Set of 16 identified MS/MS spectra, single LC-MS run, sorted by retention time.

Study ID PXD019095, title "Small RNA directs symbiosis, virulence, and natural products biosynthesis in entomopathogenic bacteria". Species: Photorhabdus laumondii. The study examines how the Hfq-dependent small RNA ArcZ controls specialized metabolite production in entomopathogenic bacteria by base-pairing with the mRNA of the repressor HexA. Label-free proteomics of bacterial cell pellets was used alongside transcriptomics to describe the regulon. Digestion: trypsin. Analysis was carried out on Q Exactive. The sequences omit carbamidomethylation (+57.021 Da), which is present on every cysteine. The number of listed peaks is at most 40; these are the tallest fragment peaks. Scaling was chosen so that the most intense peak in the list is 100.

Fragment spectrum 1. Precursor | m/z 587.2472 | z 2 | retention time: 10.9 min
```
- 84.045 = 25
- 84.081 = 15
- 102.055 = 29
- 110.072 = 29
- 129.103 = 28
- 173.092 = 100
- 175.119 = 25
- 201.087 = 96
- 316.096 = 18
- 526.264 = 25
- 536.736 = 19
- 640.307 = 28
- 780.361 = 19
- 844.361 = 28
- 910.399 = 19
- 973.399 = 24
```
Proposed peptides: {"AEEGM[Oxidation]NSYTR": "very strong, 99%"}
Interpreted peaks: 84.045 [Imm-E-H2O], 102.055 [Imm-E], 173.092 [a2], 175.119 [y1], 201.087 [b2], 526.264 [y4], 640.307 [y5], 780.361 [y7-CH4SO], 844.361 [y7], 973.399 [y8]

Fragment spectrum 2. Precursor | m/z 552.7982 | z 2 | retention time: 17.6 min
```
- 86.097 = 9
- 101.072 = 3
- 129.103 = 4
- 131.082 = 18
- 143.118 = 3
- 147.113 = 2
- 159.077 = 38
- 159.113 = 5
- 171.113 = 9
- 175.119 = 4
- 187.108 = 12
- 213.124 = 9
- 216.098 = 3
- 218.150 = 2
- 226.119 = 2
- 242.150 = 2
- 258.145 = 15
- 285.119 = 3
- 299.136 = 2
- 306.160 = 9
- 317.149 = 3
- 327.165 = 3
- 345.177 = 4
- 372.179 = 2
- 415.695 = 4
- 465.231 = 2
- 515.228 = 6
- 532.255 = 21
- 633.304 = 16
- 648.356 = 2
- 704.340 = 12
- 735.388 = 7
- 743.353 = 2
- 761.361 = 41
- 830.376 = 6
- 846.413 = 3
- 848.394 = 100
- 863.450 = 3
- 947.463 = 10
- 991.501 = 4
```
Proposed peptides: {"LGAQSTSELAK": "strong, 90%"}
Interpreted peaks: 86.097 [Imm-L/I], 101.072 [Imm-Q], 129.103 [y1-H2O], 143.118 [a2], 147.113 [y1], 171.113 [b2], 218.150 [y2], 242.150 [b3], 648.356 [y6], 735.388 [y7], 846.413 [y8-NH3], 863.450 [y8], 991.501 [y10]
Further peaks fit a co-eluting peptide: SAVSGATPEMR [z=2] - 159.077 [b2], 175.119 [y1], 258.145 [b3], 306.160 [y2], 345.177 [b4], 532.255 [y4], 633.304 [y5], 704.340 [y6], 761.361 [y7], 848.394 [y8], 947.463 [y9]

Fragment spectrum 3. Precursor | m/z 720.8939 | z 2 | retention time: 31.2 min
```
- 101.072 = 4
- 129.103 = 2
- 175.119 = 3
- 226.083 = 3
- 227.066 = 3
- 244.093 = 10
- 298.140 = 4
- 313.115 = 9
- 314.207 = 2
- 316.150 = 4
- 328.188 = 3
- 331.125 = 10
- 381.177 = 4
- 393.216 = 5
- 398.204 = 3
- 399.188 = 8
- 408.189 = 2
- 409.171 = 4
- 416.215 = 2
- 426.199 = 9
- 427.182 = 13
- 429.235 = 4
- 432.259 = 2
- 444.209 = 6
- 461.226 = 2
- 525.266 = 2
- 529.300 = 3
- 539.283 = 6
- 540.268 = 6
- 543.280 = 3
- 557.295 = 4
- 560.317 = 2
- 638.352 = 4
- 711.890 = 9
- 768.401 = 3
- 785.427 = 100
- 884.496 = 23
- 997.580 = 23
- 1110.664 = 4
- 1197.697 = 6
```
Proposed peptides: {"QDSILVPQQGVTR": "very strong, 99%"}
Interpreted peaks: 101.072 [a1], 175.119 [y1], 226.083 [b2-H2O], 227.066 [b2-NH3], 244.093 [b2], 298.140 [int DSI-H2O], 313.115 [b3-H2O], 314.207 [int SIL], 316.150 [int DSI], 331.125 [b3], 393.216 [y7++], 416.215 [a4], 426.199 [b4-H2O], 427.182 [b4-NH3], 429.235 [int DSIL], 432.259 [y4], 444.209 [b4], 529.300 [a5], 539.283 [b5-H2O], 540.268 [b5-NH3], 557.295 [b5], 560.317 [y5], 638.352 [b6-H2O], 711.890 [prec-H2O++], 768.401 [y7-NH3], 785.427 [y7], 884.496 [y8], 997.580 [y9], 1110.664 [y10], 1197.697 [y11]

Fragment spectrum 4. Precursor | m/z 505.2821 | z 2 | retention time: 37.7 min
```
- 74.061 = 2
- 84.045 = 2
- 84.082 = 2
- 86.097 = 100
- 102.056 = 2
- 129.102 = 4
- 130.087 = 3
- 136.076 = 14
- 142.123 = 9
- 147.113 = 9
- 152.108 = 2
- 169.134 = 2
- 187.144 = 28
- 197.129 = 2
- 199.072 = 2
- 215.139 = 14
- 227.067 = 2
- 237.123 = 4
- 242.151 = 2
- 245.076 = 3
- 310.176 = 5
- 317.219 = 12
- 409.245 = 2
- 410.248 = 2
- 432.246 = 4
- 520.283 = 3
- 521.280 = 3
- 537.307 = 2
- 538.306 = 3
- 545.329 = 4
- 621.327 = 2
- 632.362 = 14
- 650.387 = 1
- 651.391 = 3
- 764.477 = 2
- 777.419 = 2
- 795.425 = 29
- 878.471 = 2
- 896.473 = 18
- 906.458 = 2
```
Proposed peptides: {"ITYSLDGLK": "very strong, 99%"}
Interpreted peaks: 74.061 [Imm-T], 84.082 [Imm-K-NH3], 86.097 [Imm-L/I], 129.102 [y1-H2O], 130.087 [y1-NH3], 136.076 [Imm-Y], 147.113 [y1], 187.144 [a2], 197.129 [b2-H2O], 215.139 [b2], 317.219 [y3], 432.246 [y4], 545.329 [y5], 632.362 [y6], 777.419 [y7-H2O], 795.425 [y7], 896.473 [y8]

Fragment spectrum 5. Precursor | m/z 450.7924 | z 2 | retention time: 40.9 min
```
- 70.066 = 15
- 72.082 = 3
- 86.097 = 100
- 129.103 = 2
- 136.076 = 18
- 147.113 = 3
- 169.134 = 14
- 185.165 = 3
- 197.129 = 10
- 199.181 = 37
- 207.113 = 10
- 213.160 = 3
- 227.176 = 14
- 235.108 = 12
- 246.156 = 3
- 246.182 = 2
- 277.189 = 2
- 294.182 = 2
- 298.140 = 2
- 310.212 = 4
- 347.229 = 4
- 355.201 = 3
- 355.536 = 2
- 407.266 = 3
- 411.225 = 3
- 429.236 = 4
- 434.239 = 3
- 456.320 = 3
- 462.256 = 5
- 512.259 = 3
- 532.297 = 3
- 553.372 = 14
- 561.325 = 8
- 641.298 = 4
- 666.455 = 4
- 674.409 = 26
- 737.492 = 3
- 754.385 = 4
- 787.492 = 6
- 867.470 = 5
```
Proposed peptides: {"LLLVDTVK": "very strong, 99%"}
Interpreted peaks: 72.082 [Imm-V], 86.097 [Imm-L/I], 129.103 [y1-H2O], 147.113 [y1], 185.165 [int LV-CO], 199.181 [a2], 213.160 [int LV], 227.176 [b2], 246.182 [y2], 347.229 [y3], 429.236 [int LVDT], 462.256 [y4], 561.325 [y5], 674.409 [y6], 787.492 [y7]
Further peaks fit a co-eluting peptide: DGIPVLLEHEAR [z=3] - 246.156 [y2], 512.259 [y4], 641.298 [y5], 754.385 [y6], 867.470 [y7]

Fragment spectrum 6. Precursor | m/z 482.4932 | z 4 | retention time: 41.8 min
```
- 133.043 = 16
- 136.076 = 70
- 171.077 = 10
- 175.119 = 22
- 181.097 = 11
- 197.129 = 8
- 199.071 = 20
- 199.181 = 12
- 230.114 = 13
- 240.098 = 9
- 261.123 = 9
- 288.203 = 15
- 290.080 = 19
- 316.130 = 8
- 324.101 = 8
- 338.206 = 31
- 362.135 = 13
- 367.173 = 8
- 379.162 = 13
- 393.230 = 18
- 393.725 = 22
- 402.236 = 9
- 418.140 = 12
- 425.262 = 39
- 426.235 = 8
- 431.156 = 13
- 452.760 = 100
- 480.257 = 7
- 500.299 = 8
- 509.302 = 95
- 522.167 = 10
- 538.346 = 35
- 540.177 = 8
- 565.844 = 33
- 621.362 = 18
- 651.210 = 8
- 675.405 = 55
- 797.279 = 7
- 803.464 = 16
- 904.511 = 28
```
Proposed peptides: {"ESYCEQIITQHLHLR": "very strong, 99%"}
Interpreted peaks: 133.043 [Imm-C(cam)], 136.076 [Imm-Y], 175.119 [y1], 199.071 [b2-H2O], 230.114 [int TQ], 288.203 [y2], 290.080 [int CE], 324.101 [int YC], 338.206 [y5++], 362.135 [b3-H2O], 367.173 [int TQH], 393.725 [y6-NH3++], 402.236 [y6++], 418.140 [int CEQ], 425.262 [y3], 452.760 [y7++], 480.257 [int ITQH], 500.299 [y8-H2O++], 509.302 [y8++], 522.167 [b4-H2O], 538.346 [y4], 540.177 [b4], 565.844 [y9++], 621.362 [y10-NH3++], 651.210 [b5-H2O], 675.405 [y5], 797.279 [b6], 803.464 [y6], 904.511 [y7]

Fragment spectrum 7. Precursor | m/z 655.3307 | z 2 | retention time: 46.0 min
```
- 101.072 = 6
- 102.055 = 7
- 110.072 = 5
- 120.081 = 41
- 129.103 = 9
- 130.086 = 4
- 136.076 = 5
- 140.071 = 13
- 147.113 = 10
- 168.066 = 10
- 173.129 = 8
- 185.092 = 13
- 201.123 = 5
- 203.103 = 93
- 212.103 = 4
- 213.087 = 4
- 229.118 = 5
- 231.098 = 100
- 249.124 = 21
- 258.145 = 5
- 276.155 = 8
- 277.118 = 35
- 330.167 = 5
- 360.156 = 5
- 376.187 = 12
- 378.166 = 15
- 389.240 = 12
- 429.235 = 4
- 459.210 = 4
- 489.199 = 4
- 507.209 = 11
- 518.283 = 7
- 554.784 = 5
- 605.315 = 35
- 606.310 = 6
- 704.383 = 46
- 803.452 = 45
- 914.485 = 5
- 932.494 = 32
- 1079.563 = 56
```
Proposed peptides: {"TEFEVVSELEK": "very strong, 99%"}
Interpreted peaks: 102.055 [Imm-E], 120.081 [Imm-F], 129.103 [y1-H2O], 130.086 [y1-NH3], 147.113 [y1], 201.123 [int EV-CO], 203.103 [a2], 213.087 [b2-H2O], 229.118 [int EV], 231.098 [b2], 249.124 [int EF-CO], 258.145 [y2-H2O], 276.155 [y2], 277.118 [int EF], 330.167 [int SEL], 360.156 [b3-H2O], 376.187 [int FEV], 378.166 [b3], 389.240 [y3], 429.235 [int VSEL], 459.210 [int SELE], 489.199 [b4-H2O], 507.209 [b4], 518.283 [y4], 605.315 [y5], 606.310 [y5 13C], 704.383 [y6], 803.452 [y7], 914.485 [y8-H2O], 932.494 [y8], 1079.563 [y9]

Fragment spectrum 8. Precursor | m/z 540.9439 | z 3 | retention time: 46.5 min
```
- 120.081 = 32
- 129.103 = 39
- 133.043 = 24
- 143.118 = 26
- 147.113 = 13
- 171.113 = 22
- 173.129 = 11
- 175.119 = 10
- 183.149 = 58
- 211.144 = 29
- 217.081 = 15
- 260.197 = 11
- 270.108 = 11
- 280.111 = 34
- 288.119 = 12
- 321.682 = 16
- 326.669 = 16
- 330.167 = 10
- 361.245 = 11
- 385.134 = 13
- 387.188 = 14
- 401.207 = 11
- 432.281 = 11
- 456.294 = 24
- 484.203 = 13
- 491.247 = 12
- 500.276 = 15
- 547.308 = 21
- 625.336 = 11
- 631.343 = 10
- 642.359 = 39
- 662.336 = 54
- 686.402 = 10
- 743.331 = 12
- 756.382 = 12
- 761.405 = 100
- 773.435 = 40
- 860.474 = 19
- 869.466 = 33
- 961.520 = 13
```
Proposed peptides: {"VASELCTVVDDATIK": "very strong, 99%"}
Interpreted peaks: 129.103 [y1-H2O], 133.043 [Imm-C(cam)], 143.118 [a2], 147.113 [y1], 171.113 [b2], 260.197 [y2], 270.108 [int ASE-H2O], 288.119 [int ASE], 330.167 [int SEL], 361.245 [y3], 387.188 [b4], 401.207 [int ASEL], 432.281 [y4], 500.276 [b5], 547.308 [y5], 662.336 [y6], 761.405 [y7], 860.474 [y8], 961.520 [y9]

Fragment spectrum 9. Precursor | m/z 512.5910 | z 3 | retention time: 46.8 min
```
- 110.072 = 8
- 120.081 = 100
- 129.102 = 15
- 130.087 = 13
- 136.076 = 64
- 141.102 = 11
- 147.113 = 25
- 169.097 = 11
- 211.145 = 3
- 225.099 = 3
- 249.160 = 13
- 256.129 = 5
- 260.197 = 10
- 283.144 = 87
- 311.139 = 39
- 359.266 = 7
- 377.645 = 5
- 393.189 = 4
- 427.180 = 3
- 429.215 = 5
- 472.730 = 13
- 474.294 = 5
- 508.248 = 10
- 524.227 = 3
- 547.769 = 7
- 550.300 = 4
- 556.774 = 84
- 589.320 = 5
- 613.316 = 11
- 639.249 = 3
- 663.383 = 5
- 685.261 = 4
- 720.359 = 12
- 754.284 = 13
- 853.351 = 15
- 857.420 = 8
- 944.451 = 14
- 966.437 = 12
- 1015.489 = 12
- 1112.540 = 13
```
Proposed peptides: {"FYIPASHMDDVLK": "very strong, 99%"}
Interpreted peaks: 110.072 [Imm-H], 120.081 [Imm-F], 129.102 [y1-H2O], 130.087 [y1-NH3], 136.076 [Imm-Y], 141.102 [int PA-CO], 147.113 [y1], 169.097 [int PA], 211.145 [int IP], 225.099 [int SH], 256.129 [int PAS], 260.197 [y2], 283.144 [a2], 311.139 [b2], 359.266 [y3], 393.189 [int PASH], 427.180 [int ASHM], 429.215 [y7++], 472.730 [y8++], 474.294 [y4], 508.248 [y9++], 524.227 [int PASHM], 547.769 [y10-H2O++], 556.774 [y10++], 589.320 [y5], 613.316 [y11++], 639.249 [int PASHMD], 720.359 [y6], 857.420 [y7], 944.451 [y8], 1015.489 [y9], 1112.540 [y10]

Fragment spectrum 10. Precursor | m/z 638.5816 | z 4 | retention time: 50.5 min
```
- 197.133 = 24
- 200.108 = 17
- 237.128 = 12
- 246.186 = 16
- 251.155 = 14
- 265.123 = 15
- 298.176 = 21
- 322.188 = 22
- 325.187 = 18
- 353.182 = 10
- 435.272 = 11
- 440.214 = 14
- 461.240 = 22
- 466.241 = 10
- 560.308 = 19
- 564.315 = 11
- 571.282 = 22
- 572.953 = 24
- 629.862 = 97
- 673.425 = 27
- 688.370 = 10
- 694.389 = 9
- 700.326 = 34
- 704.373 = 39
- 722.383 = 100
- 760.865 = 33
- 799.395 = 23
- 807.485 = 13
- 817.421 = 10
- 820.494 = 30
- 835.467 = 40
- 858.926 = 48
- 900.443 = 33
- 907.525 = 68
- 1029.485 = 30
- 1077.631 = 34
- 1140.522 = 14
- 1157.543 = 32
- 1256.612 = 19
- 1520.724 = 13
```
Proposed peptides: {"LHALETGIPVTYVQETVESHAEK": "very strong, 99%"}
Interpreted peaks: 265.123 [int TY], 298.176 [int PVT], 322.188 [b3], 435.272 [b4], 461.240 [int PVTY], 466.241 [y4-H2O], 560.308 [int PVTYV], 564.315 [b5], 571.282 [y5], 572.953 [y15+++], 688.370 [int PVTYVQ], 694.389 [a7], 700.326 [y6], 704.373 [b7-H2O], 722.383 [b7], 760.865 [y13++], 799.395 [y7], 835.467 [b8], 858.926 [y15++], 900.443 [y8], 1029.485 [y9], 1140.522 [y10-NH3], 1157.543 [y10], 1256.612 [y11], 1520.724 [y13]
Further peaks fit a co-eluting peptide: QAGLSFSQLVVK [z=2] - 246.186 [y2], 673.425 [y6], 820.494 [y7], 907.525 [y8], 1077.631 [y10]

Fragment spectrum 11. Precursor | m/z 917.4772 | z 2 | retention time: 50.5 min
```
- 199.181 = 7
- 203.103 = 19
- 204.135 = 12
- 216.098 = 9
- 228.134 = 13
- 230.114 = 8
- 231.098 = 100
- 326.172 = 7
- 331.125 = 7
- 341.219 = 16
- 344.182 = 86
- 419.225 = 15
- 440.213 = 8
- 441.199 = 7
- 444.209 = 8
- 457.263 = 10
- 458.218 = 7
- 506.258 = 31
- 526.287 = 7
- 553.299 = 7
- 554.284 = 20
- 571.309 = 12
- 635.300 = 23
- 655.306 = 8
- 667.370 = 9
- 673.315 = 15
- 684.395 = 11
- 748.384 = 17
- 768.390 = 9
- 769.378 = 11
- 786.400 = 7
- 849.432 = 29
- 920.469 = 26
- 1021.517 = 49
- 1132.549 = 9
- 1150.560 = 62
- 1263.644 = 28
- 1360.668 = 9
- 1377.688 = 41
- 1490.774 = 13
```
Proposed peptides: {"TELLNLETATLESSQGK": "very strong, 99%"}
Interpreted peaks: 203.103 [a2], 204.135 [y2], 216.098 [int SQ], 228.134 [int LN], 231.098 [b2], 326.172 [b3-H2O], 341.219 [int LLN], 344.182 [b3], 419.225 [y4], 457.263 [b4], 458.218 [int NLET], 506.258 [y5], 553.299 [b5-H2O], 554.284 [b5-NH3], 571.309 [b5], 635.300 [y6], 667.370 [b6-NH3], 684.395 [b6], 748.384 [y7], 849.432 [y8], 920.469 [y9], 1021.517 [y10], 1132.549 [y11-H2O], 1150.560 [y11], 1263.644 [y12], 1360.668 [y13-NH3], 1377.688 [y13], 1490.774 [y14]

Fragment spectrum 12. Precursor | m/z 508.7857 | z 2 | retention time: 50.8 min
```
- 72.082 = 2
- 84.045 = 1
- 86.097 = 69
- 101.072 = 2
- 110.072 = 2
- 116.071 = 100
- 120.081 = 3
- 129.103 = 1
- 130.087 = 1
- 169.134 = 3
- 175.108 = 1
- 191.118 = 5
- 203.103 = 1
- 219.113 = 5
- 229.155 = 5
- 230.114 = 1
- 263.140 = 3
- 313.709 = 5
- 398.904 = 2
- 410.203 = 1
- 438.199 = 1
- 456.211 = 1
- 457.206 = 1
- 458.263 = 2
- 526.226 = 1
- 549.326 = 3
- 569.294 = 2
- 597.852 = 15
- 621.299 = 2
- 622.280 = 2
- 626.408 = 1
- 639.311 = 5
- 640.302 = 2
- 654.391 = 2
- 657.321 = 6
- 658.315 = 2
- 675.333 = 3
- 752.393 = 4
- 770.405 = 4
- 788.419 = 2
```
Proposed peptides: {"TTQGSSLLIP": "strong, 90%"}
Interpreted peaks: 84.045 [Imm-Q-NH3], 86.097 [Imm-L/I], 101.072 [Imm-Q], 116.071 [y1], 175.108 [a2], 203.103 [b2], 229.155 [y2], 230.114 [int TQ], 457.206 [b5-H2O], 657.321 [b7-H2O], 658.315 [b7-H2O 13C], 675.333 [b7], 770.405 [b8-H2O], 788.419 [b8]

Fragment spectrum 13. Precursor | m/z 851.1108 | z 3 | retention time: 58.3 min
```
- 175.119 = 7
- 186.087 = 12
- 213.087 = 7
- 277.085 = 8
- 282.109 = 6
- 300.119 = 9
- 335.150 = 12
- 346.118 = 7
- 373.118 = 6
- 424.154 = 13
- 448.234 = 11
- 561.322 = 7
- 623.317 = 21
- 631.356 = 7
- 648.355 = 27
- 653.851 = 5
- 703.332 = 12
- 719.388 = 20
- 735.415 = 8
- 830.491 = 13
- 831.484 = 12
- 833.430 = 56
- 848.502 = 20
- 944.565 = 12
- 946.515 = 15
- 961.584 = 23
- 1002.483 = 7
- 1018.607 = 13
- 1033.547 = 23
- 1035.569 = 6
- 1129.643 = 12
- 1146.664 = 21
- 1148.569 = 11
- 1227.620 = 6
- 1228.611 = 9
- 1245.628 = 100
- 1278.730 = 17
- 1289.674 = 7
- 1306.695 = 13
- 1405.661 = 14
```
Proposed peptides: {"QVLHGISLLGQCPDSINASLICR": "very strong, 99%"}
Interpreted peaks: 175.119 [y1], 186.087 [int GQ], 213.087 [int PD], 282.109 [int PDS-H2O], 300.119 [int PDS], 335.150 [y2], 346.118 [int GQC], 373.118 [int CPD], 448.234 [y3], 561.322 [y4], 623.317 [y11++], 631.356 [b6-NH3], 648.355 [y5], 653.851 [b12++], 703.332 [y12++], 719.388 [y6], 735.415 [b7], 830.491 [b8-H2O], 831.484 [b8-H2O 13C], 833.430 [y7], 848.502 [b8], 944.565 [b9-NH3], 946.515 [y8], 961.584 [b9], 1018.607 [b10], 1033.547 [y9], 1129.643 [b11-NH3], 1146.664 [b11], 1148.569 [y10], 1227.620 [y11-H2O], 1228.611 [y11-NH3], 1245.628 [y11], 1289.674 [b12-NH3], 1306.695 [b12], 1405.661 [y12]

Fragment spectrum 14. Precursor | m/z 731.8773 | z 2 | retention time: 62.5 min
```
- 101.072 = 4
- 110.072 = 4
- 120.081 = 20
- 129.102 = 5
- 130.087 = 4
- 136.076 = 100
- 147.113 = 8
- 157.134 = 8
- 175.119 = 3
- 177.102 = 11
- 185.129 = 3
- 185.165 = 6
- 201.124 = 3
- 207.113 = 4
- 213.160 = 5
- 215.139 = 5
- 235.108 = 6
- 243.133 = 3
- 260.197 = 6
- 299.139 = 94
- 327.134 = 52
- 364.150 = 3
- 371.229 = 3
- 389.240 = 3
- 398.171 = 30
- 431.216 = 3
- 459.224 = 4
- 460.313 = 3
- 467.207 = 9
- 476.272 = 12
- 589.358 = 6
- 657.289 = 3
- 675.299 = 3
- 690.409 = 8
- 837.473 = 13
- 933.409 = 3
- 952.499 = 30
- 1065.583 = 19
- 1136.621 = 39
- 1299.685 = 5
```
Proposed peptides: {"YYAIDFTLSEIK": "very strong, 99%"}
Interpreted peaks: 120.081 [Imm-F], 129.102 [y1-H2O], 130.087 [y1-NH3], 136.076 [Imm-Y], 147.113 [y1], 157.134 [int AI-CO], 185.129 [int AI], 201.124 [int LS], 207.113 [int YA-CO], 215.139 [int TL], 235.108 [int YA], 243.133 [int EI], 260.197 [y2], 299.139 [a2], 327.134 [b2], 364.150 [int DFT], 371.229 [y3-H2O], 389.240 [y3], 398.171 [b3], 431.216 [int TLSE], 476.272 [y4], 589.358 [y5], 690.409 [y6], 837.473 [y7], 952.499 [y8], 1065.583 [y9], 1136.621 [y10], 1299.685 [y11]

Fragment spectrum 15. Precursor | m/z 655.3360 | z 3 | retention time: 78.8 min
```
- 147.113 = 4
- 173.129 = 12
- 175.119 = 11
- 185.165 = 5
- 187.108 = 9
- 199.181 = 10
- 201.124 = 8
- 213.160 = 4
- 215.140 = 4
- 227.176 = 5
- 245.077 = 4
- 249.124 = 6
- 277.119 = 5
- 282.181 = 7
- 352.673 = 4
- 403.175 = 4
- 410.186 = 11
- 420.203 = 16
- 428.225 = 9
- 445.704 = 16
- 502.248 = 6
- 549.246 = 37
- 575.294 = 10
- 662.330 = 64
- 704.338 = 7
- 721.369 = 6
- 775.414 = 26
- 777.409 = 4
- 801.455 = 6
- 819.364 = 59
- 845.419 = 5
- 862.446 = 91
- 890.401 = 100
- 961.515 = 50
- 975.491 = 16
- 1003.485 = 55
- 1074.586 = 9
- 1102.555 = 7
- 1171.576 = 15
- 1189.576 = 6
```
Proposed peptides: {"RAAEFEDAIVSILENMR": "very strong, 99%"}
Interpreted peaks: 173.129 [int SI-CO], 175.119 [y1], 185.165 [int IV-CO], 187.108 [int VS], 199.181 [int IL-CO], 201.124 [int SI], 213.160 [int IV], 227.176 [int IL], 245.077 [int ED], 249.124 [int EF-CO], 277.119 [int EF], 352.673 [b6++], 403.175 [y3-NH3], 410.186 [b7++], 420.203 [y3], 428.225 [b4], 445.704 [b8++], 502.248 [b9++], 549.246 [y4], 575.294 [b5], 662.330 [y5], 704.338 [b6], 775.414 [y6], 819.364 [b7], 845.419 [y7-NH3], 862.446 [y7], 890.401 [b8], 961.515 [y8], 975.491 [a9], 1003.485 [b9], 1102.555 [b10], 1171.576 [b11-H2O], 1189.576 [b11]

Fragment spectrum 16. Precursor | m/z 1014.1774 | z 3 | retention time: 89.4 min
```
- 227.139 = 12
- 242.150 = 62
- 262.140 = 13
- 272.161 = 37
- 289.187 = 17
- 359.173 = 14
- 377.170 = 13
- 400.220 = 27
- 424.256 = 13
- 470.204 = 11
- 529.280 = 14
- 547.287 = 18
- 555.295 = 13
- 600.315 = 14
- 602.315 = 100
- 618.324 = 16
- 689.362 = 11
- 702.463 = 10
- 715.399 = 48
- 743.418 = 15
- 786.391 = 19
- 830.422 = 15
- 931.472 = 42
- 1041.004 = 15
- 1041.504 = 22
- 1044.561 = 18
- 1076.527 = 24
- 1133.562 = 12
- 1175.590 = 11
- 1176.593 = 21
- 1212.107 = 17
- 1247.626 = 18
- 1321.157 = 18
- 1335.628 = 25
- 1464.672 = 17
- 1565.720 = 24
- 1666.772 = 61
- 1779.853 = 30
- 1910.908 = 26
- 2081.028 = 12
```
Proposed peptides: {"SALQFAASIAGLMITTECMITDLPKDDK": "very strong, 99%"}
Interpreted peaks: 242.150 [int LQ], 262.140 [y2], 272.161 [b3], 377.170 [y3], 400.220 [b4], 529.280 [b5-H2O], 547.287 [b5], 600.315 [b6-H2O], 602.315 [y5], 618.324 [b6], 689.362 [b7], 715.399 [y6], 830.422 [y7], 931.472 [y8], 1041.004 [y18++], 1041.504 [y18++ 13C], 1044.561 [y9], 1076.527 [y19++], 1175.590 [y10], 1176.593 [y21++], 1212.107 [y22++], 1247.626 [y23++], 1321.157 [y24++], 1335.628 [y11], 1464.672 [y12], 1565.720 [y13], 1666.772 [y14], 1779.853 [y15], 1910.908 [y16], 2081.028 [y18]